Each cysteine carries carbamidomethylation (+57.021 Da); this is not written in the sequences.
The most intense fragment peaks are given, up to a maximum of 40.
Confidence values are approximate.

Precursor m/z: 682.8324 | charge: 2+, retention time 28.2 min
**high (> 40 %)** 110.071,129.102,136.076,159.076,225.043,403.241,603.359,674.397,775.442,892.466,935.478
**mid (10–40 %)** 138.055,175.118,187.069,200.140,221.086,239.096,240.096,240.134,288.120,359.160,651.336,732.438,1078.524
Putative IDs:
  AATGECTATVGK(+43.01)R (prob. 90%)
Molecular formula: C53H93N19O21S; Calculated monoisotopic mass: 1363.6514 Da; Share of listed intensity explained: 36%; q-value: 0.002; Observed mass: 1363.650 Da
Ions assigned:
- 175.118: y1 +R
- 403.241: y3 +GK(+43.01)
- 603.359: y5 +TV
- 674.397: y6 +A
- 775.442: y7 +T
- 935.478: y8 +C
- 288.120: internal TGE

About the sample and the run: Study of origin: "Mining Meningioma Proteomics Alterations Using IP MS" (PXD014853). Derived from Homo sapiens. The protease here was trypsin. How were the spectra acquired? On Q Exactive, using HCD.